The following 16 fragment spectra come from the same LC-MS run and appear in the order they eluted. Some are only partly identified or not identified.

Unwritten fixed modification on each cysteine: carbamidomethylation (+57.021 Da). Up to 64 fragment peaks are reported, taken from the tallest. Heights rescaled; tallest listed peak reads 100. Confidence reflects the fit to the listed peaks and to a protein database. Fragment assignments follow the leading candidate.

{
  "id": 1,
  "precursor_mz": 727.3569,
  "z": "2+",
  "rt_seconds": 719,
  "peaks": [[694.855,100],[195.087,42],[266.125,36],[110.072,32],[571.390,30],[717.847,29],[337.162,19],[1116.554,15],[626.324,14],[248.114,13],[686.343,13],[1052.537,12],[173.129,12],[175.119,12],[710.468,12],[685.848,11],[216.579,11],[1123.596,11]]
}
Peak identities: 110.072 H immonium; 175.119 y1; 195.087 b2; 248.114 b3-18; 266.125 b3; 337.162 b4; 694.855 prec-64^2+; 717.847 prec-18^2+; 1116.554 y9
Proposed peptides:
  HGAAHTEVM[+15.9949]ITNR picked at isotope +1 - 0.75
Observed mass: 1452.699 Da (M+1 peak)

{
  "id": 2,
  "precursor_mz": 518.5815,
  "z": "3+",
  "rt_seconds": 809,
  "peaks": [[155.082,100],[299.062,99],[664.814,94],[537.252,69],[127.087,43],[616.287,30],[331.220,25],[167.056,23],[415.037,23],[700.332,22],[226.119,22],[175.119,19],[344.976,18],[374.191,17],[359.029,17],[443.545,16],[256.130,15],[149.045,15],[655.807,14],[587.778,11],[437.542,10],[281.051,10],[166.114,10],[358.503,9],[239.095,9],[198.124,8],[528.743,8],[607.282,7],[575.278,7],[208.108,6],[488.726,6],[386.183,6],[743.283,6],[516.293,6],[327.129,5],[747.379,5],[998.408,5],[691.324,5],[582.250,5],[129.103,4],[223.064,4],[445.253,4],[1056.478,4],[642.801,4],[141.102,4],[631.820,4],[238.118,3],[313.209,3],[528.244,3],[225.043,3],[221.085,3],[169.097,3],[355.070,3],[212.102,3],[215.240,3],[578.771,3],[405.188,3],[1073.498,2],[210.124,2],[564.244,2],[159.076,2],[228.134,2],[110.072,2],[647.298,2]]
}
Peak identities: 127.087 a2; 141.102 internal PA-28; 155.082 b2; 159.076 internal GT; 166.114 y2^2+; 169.097 internal PA; 175.119 y1; 198.124 a3; 208.108 b3-18; 212.102 internal PGG; 226.119 b3; 238.118 internal PGT-18; 256.130 internal PGT; 313.209 y2-18; 327.129 internal PGGD; 331.220 y2; 374.191 y6^2+; 443.545 y13^3+; 488.726 y9^2+; 528.244 y10-18^2+; 528.743 y10-17^2+; 537.252 y10^2+; 578.771 y11-18^2+; 587.778 y11^2+; 607.282 y12-18^2+; 616.287 y12^2+; 655.807 y13-18^2+; 664.814 y13^2+; 691.324 y14-18^2+; 700.332 y14^2+; 747.379 y6; 1056.478 y10-17; 1073.498 y10
Proposed peptides:
  GPAPGTPGGDAETDRR - 0.99
Taxon: Frankia alni; Observed mass: 1552.723 Da

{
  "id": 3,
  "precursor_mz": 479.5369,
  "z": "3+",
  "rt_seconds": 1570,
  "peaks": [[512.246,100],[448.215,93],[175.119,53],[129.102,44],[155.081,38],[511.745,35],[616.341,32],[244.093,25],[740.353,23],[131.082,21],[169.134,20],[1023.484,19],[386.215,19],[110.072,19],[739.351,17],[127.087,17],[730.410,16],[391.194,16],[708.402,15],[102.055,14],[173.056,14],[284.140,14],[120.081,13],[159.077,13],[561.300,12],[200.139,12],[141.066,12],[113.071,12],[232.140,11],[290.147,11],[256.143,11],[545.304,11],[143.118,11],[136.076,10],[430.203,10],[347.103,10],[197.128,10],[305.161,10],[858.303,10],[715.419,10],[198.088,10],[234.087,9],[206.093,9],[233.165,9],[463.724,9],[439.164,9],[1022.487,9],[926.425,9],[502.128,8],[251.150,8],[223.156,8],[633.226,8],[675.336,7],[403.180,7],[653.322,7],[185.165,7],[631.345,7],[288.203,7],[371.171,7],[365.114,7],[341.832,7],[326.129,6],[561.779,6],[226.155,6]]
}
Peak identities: 102.055 E immonium; 110.072 H immonium; 175.119 y1; 290.147 y2; 391.194 y3; 430.203 y4-18; 448.215 y4; 502.128 b4-18; 561.300 y5; 633.226 b5; 675.336 y6; 858.303 b7-18
Proposed peptides:
  LSHELENIGTDR plus an iron(III) ion in place of three protons (+52.911 Da), site not determined - 0.90
Taxon: Frankia alni; Observed mass: 1435.589 Da

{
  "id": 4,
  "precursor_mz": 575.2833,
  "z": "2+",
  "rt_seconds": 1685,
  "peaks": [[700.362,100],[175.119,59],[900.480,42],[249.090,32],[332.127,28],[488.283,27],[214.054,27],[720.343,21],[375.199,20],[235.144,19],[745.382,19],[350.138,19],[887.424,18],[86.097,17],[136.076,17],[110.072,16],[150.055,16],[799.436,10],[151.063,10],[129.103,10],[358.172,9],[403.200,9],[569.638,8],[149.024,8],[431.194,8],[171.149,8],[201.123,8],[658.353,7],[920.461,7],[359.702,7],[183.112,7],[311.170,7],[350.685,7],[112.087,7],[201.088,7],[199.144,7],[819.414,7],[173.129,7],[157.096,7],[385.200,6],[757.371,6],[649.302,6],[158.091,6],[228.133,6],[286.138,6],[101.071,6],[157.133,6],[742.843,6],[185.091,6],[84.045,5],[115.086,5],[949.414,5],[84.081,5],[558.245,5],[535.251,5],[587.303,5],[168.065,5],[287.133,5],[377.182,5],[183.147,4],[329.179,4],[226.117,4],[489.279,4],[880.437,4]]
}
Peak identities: 84.045 E-18 immonium; 86.097 L/I immonium; 112.087 R-17 immonium; 158.091 y1-17; 173.129 internal TV-28; 175.119 y1; 183.112 internal TV-18; 185.091 b2-64; 201.123 internal TV; 249.090 b2; 286.138 b3-64; 287.133 y2-17; 332.127 b3-18; 350.138 b3; 350.685 y6^2+; 431.194 b4-18; 488.283 y4; 700.362 y6; 799.436 y7; 900.480 y8
Proposed peptides:
  TM[+15.9949]TVPDAIER picked at isotope +1 - 0.98
Taxon: Frankia alni; Observed mass: 1148.552 Da (M+1 peak)

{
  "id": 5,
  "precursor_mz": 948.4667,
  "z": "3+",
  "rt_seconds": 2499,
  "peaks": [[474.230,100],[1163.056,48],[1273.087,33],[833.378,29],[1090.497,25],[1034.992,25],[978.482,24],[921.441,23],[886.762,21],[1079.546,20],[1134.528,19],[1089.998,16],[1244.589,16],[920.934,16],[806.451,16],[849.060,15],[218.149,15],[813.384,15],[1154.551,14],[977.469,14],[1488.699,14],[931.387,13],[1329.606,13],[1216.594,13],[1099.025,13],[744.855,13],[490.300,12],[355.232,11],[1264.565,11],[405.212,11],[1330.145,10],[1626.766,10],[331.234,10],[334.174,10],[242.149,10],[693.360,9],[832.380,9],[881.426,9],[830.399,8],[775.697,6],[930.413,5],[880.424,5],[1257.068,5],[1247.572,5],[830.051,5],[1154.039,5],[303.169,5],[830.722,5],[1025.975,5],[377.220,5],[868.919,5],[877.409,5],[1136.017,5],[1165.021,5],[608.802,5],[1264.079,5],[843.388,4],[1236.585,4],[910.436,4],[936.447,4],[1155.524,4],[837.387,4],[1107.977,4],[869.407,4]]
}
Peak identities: 218.149 y2; 242.149 internal ALG; 331.234 y3; 334.174 internal LGY; 355.232 b4; 405.212 internal ALGY; 608.802 y12^2+; 693.360 y7; 744.855 y16^2+; 806.451 y8; 813.384 y17^2+; 849.060 y26^3+; 868.919 y18-17^2+; 877.409 y18^2+; 910.436 y28^3+; 920.934 y19^2+; 921.441 y19^2+ 13C; 977.469 y20^2+; 978.482 y10; 1025.975 y21-18^2+; 1034.992 y21^2+; 1079.546 y11; 1089.998 y22-18^2+; 1090.497 y22-17^2+; 1099.025 y22^2+; 1134.528 y23^2+; 1154.039 y24-18^2+; 1154.551 y24-17^2+; 1163.056 y24^2+; 1216.594 y12; 1244.589 y25^2+; 1247.572 b26-18^2+; 1264.079 y26-18^2+; 1264.565 y26-17^2+; 1273.087 y26^2+; 1329.606 y27^2+; 1488.699 y16; 1626.766 b17
Proposed peptides:
  LALGYGAQDLSQHGSGAHTGDISGSMLAK picked at isotope +1 - 0.99
Taxon: Frankia alni; Observed mass: 2842.378 Da (M+1 peak)

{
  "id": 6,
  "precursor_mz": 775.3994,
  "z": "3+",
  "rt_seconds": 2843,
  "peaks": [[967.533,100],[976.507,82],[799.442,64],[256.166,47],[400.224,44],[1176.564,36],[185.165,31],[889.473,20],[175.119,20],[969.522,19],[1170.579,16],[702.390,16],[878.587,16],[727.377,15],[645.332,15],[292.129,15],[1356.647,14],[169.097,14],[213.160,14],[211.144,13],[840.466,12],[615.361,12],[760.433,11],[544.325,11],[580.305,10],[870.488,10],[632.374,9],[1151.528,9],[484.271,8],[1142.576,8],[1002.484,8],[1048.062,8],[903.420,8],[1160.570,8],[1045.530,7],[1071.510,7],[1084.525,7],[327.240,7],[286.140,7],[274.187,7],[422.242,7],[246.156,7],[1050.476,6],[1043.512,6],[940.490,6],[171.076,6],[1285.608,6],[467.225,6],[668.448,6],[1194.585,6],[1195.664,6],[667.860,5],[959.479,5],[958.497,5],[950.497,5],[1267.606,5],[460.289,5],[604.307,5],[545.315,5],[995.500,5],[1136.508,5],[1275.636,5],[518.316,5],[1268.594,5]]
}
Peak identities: 169.097 internal AP; 175.119 y1; 246.156 y2; 400.224 y9^2+; 467.225 b4; 484.271 y11^2+; 544.325 y6; 580.305 b5; 615.361 y7; 702.390 y8; 727.377 b6; 799.442 y9; 840.466 b7; 870.488 y10; 950.497 y11-17; 967.533 y11; 1084.525 b9; 1267.606 b12-18; 1285.608 b12; 1356.647 b13
Proposed peptides:
  TLHDLFLEDGSGAPAPSAGAAVAR picked at isotope +1 - 0.99
Taxon: Frankia alni; Observed mass: 2323.176 Da (M+1 peak)

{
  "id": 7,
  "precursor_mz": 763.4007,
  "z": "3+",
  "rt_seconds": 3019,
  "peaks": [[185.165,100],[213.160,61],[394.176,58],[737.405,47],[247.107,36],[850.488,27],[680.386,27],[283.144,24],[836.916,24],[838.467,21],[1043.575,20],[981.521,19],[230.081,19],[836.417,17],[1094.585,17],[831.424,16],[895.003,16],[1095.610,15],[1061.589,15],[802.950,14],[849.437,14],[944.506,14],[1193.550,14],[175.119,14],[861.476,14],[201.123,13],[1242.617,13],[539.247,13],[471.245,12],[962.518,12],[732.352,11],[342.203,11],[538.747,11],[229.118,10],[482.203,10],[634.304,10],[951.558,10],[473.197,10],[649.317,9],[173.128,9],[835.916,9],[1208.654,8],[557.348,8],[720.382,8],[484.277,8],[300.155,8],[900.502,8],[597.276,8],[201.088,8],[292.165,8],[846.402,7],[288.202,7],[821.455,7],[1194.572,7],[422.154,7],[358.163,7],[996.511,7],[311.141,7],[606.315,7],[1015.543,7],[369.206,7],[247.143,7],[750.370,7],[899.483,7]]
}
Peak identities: 175.119 y1; 288.202 y2; 292.165 y5^2+; 369.206 y7^2+; 482.203 b9-18^2+; 538.747 b10-18^2+; 539.247 b10-17^2+; 597.276 b11^2+; 680.386 y6; 720.382 y7-17; 737.405 y7; 850.488 y8; 899.483 y17^2+; 981.521 y9; 1193.550 b11
Proposed peptides:
  M[+15.9949]RVSEGMSSLVLMIGPGHTLR picked at isotope +1 - 0.55
  MRVSEGM[+15.9949]SSLVLMIGPGHTLR picked at isotope +1 - 0.35
Localization is not certain.
Taxon: Frankia alni; Observed mass: 2287.180 Da (M+1 peak)

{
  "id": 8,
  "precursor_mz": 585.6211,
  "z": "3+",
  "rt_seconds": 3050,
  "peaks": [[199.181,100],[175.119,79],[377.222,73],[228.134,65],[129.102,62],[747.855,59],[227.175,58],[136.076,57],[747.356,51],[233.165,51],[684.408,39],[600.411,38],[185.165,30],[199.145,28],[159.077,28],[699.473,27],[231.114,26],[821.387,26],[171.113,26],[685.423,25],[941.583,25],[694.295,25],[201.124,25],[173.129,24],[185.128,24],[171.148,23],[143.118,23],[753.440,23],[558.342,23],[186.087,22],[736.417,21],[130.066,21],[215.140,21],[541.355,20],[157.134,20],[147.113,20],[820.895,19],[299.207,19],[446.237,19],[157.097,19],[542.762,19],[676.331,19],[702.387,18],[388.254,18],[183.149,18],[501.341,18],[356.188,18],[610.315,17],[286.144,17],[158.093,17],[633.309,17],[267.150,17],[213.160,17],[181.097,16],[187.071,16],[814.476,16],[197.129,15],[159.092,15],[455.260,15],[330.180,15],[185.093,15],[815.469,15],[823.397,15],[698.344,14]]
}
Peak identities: 158.093 y1-17; 175.119 y1; 233.165 a2; 377.222 y6^2+; 541.355 y4; 610.315 y10^2+; 736.417 y6-17; 747.356 y13^2+; 747.855 y13^2+ 13C; 753.440 y6; 820.895 y14^2+
Proposed peptides:
  IFGGCGFFDPDRPIR picked at isotope +1 - 0.90
Taxon: Frankia alni; Observed mass: 1753.841 Da (M+1 peak)

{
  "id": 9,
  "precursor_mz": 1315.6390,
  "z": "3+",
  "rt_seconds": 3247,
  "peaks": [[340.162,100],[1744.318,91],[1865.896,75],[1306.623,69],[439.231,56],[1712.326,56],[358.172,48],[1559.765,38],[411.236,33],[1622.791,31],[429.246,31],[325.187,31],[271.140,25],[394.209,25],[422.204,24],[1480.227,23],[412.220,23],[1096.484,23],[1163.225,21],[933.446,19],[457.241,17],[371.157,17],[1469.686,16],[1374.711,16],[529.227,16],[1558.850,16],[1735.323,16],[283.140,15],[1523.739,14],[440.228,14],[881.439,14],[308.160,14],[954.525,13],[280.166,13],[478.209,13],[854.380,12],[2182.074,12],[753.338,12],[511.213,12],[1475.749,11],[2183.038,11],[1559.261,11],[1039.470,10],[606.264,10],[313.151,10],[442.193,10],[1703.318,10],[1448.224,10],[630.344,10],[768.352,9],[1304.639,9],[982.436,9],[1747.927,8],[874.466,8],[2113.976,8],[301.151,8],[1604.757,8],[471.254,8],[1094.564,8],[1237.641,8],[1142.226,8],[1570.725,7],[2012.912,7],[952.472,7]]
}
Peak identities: 271.140 b3; 301.151 y3-17; 325.187 internal PLGG; 340.162 b4-18; 358.172 b4; 371.157 internal PGTD; 429.246 a5; 439.231 b5-18; 442.193 internal PGTDA; 457.241 b5; 478.209 y4; 529.227 internal PGTDAS; 606.264 y5; 753.338 y6; 854.380 y7; 933.446 y18^2+; 982.436 y9; 1039.470 y10; 1096.484 y11; 1306.623 y13; 1448.224 y29-64^2+; 1469.686 y14; 1480.227 y29^2+; 1523.739 y30^2+; 1559.261 y31^2+; 1559.765 y31^2+ 13C; 1570.725 y15; 1712.326 y35-64^2+; 1735.323 y35-18^2+; 1744.318 y35^2+; 1865.896 y18; 2012.912 y19; 2113.976 y20
Proposed peptides:
  GVNSVPGTDASPAAIATALHTM[+15.9949]PPTTYPLGGGATFQCNGK picked at isotope +1 - 0.90
Taxon: Frankia alni; Observed mass: 3943.895 Da (M+1 peak)

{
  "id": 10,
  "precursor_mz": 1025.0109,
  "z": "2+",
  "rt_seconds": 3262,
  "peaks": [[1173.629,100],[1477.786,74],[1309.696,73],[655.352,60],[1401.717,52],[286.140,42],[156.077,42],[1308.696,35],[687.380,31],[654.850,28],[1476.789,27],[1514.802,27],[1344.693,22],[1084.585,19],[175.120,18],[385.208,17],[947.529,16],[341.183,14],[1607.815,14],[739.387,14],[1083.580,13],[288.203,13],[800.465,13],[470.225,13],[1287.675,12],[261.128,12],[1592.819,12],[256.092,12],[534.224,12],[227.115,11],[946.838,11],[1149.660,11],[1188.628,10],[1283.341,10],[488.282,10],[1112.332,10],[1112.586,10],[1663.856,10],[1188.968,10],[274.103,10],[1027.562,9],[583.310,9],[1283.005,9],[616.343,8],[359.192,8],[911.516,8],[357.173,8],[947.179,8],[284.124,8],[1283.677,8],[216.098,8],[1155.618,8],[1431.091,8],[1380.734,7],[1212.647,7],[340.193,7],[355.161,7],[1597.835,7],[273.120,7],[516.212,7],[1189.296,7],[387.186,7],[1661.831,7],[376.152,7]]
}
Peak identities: 175.120 y1; 256.092 b3-18; 274.103 b3; 288.203 y2; 359.192 a4; 376.152 internal DIM[+15.9949]; 387.186 b4; 470.225 b5-64; 488.282 y4; 516.212 b5-18; 534.224 b5; 583.310 b6-64; 616.343 y5; 687.380 y6; 800.465 y7; 947.529 y8; 1155.618 y10-18; 1173.629 y10; 1287.675 y11; 1344.693 y12; 1401.717 y13; 1514.802 y14; 1597.835 y15-64; 1661.831 y15
Proposed peptides:
  GTDIM[+15.9949]LGGNPEFIAQAELR picked at isotope +1 - 0.99
Taxon: Frankia alni; Observed mass: 2048.007 Da (M+1 peak)

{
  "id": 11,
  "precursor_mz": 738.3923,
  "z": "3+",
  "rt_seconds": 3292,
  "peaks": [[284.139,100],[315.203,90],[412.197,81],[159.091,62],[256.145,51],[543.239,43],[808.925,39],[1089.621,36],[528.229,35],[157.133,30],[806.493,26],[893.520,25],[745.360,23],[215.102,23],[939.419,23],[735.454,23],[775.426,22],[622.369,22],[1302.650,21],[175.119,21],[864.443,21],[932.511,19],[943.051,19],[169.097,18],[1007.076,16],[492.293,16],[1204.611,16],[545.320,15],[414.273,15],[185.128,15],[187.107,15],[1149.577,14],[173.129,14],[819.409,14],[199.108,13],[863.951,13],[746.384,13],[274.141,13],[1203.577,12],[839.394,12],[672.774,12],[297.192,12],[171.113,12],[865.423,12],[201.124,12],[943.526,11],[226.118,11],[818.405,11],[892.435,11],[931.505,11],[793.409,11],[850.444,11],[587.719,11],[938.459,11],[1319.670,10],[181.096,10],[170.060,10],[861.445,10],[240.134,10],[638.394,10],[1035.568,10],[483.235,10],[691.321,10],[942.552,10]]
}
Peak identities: 157.133 a2; 159.091 W immonium; 185.128 b2; 201.124 y2-17; 297.192 y3-18; 315.203 y3; 412.197 internal PWQ; 414.273 y4; 528.229 internal PTVDD; 545.320 y10^2+; 622.369 y6; 735.454 y7; 806.493 y8; 808.925 y15^2+; 863.951 y16-18^2+; 864.443 y16-17^2+; 1089.621 y10; 1203.577 b11-17; 1302.650 y12-17; 1319.670 y12
Proposed peptides:
  AIPWQPTVDDPWALAHVPAK picked at isotope +1 - 0.90
Taxon: Frankia alni; Observed mass: 2212.155 Da (M+1 peak)

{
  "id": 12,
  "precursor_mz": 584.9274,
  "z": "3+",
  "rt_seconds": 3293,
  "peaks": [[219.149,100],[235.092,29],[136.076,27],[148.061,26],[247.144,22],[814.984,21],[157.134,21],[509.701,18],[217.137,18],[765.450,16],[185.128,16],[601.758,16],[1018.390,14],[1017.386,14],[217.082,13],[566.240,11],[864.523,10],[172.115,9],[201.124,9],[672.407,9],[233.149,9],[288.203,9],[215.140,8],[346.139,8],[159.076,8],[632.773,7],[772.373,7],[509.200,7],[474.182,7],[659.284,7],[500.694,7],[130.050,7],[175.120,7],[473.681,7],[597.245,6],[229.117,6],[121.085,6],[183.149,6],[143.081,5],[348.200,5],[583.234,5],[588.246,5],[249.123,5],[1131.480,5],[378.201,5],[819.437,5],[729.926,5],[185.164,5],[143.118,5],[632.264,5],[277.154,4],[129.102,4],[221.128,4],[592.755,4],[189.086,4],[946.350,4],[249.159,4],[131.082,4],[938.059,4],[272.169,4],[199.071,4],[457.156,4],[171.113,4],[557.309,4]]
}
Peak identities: 130.050 y1-18; 148.061 y1; 217.082 y2-18; 219.149 a2; 235.092 y2; 247.144 b2; 632.264 b11^2+
Proposed peptides:
  VFPIHSSIEEALAASE, carrying an iron(III) ion in place of three protons (+52.911 Da) at an undetermined site - 0.40
Observed mass: 1751.760 Da

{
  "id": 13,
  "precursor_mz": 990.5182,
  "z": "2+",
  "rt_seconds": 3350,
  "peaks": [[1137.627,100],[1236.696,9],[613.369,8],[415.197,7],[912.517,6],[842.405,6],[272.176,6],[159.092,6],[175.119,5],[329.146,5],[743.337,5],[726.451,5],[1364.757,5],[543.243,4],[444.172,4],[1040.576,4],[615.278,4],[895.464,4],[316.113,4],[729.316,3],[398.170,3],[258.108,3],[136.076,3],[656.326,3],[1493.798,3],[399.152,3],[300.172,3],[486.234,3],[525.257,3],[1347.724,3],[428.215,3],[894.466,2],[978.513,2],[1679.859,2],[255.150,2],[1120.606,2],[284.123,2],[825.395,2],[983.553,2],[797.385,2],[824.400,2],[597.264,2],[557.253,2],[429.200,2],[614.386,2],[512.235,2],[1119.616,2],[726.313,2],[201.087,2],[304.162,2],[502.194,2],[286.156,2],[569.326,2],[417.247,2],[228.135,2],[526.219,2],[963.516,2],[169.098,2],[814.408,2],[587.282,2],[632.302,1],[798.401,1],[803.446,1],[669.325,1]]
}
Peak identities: 159.092 W immonium; 175.119 y1; 201.087 internal AE; 228.135 internal QV; 258.108 internal EQ; 272.176 a2; 300.172 b2; 304.162 y2; 316.113 internal DAE; 329.146 internal AEQ; 415.197 b3; 417.247 y3; 428.215 internal AEQV; 429.200 internal LDAE; 444.172 internal DAEQ; 486.234 b4; 587.282 a5; 597.264 b5-18; 613.369 y5; 615.278 b5; 726.313 b6-17; 726.451 y6; 743.337 b6; 814.408 a7; 824.400 b7-18; 842.405 b7; 912.517 y8; 983.553 y9; 1040.576 y10; 1119.616 y11-18; 1120.606 y11-17; 1137.627 y11; 1236.696 y12; 1347.724 y13-17; 1364.757 y13; 1493.798 y14; 1679.859 y16
Proposed peptides:
  WLDAEQVPGAGELPVIER picked at isotope +1 - 0.99
Taxon: Frankia alni; Observed mass: 1979.022 Da (M+1 peak)

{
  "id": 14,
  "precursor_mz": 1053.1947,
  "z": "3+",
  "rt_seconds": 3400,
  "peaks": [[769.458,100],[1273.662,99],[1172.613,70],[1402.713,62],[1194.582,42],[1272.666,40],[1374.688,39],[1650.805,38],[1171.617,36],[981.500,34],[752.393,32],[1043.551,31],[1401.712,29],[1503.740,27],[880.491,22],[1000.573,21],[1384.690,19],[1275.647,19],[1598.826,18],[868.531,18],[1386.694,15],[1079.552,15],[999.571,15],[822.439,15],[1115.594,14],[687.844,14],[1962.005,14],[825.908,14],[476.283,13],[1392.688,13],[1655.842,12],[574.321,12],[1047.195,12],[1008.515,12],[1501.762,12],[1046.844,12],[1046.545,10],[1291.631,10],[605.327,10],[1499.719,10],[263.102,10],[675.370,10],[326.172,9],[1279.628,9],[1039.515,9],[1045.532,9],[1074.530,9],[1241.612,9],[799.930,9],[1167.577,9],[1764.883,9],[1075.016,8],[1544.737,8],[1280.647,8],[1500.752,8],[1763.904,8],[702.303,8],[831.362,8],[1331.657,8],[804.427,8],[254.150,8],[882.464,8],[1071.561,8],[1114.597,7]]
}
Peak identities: 476.283 y4; 574.321 b6; 605.327 y5; 675.370 b7; 687.844 y11^2+; 752.393 y6; 804.427 b8-18; 822.439 b8; 825.908 y13^2+; 880.491 y7; 981.500 y16^2+; 1008.515 b9; 1043.551 y8; 1046.844 prec-17^3+; 1074.530 y18^2+; 1079.552 b10; 1167.577 y19^2+; 1172.613 y9; 1194.582 b11; 1273.662 y10; 1291.631 b12; 1331.657 b23-18^2+; 1374.688 y11; 1384.690 y23^2+; 1392.688 b13; 1503.740 y12; 1650.805 y13; 1763.904 y14; 1764.883 b16-17; 1962.005 y16
Proposed peptides:
  KTGTSVTFWADPTIFETTEYKFETLSR picked at isotope +2 - 0.99
Taxon: Frankia alni; Observed mass: 3156.562 Da (M+2 peak)

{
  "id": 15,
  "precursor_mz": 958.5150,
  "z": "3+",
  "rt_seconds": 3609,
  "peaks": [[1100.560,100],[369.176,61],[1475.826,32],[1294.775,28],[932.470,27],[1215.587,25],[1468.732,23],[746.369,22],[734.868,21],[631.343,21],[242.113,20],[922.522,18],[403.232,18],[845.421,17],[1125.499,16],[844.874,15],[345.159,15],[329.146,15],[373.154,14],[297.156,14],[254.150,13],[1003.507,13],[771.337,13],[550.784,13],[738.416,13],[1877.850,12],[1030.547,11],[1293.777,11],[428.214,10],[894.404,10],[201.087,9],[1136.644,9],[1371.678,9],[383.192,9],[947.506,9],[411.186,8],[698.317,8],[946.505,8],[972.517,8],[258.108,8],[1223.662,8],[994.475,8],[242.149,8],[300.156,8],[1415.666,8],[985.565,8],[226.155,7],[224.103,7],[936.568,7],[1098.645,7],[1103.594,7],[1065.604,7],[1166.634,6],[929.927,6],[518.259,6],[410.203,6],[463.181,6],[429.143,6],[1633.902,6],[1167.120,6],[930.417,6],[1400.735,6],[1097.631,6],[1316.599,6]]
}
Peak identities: 258.108 b2; 329.146 b3; 410.203 b4-18; 411.186 b4-17; 428.214 b4; 738.416 y13^2+; 922.522 y17^2+; 936.568 y8; 1065.604 y9; 1136.644 y10; 1166.634 y22^2+; 1475.826 y13; 1633.902 y15
Proposed peptides:
  QEAVISWAGSPLGTPELAEHLVEIVAR picked at isotope +1 - 0.90
Taxon: Frankia alni; Observed mass: 2872.523 Da (M+1 peak)

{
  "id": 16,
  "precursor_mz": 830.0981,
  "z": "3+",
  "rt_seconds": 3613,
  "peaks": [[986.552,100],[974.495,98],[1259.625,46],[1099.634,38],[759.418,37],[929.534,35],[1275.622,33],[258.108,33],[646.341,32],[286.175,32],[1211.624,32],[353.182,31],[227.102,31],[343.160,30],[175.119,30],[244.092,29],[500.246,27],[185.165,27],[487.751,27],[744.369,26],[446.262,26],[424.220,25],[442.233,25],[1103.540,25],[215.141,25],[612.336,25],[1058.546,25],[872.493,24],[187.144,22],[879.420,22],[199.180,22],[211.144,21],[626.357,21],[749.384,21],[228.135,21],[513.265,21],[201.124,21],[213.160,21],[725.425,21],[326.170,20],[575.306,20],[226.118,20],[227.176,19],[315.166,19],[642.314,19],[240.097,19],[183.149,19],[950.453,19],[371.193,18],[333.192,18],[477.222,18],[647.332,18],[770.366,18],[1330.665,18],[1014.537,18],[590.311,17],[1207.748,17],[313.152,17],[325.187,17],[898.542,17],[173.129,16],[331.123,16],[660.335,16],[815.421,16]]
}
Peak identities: 185.165 a2; 213.160 b2; 228.135 internal GAV; 244.092 internal DGA; 313.152 internal PQS; 326.170 internal VEP; 333.192 y2; 343.160 internal DGAV; 487.751 y8^2+; 626.357 b7; 642.314 internal PQSETV; 725.425 b8; 749.384 y6; 872.493 b9; 974.495 y8; 1058.546 b11; 1103.540 y9; 1259.625 y11; 1330.665 y12
Proposed peptides:
  VLDGAVAVFDAVAGVEPQSETVWK picked at isotope +1 - 0.90
Taxon: Frankia alni; Observed mass: 2487.272 Da (M+1 peak)
Looks chimeric with: EQIASTASISAGDSAIGGLIAEALDK [z=3] - 258.108 b2; 371.193 b3; 442.233 b4; 446.262 y4; 575.306 y5; 646.341 y6; 929.534 y9; 986.552 y10; 1099.634 y11

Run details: This sample is of Frankia alni ACN14a origin. Digestion protease: trypsin. Instrument | Q Exactive.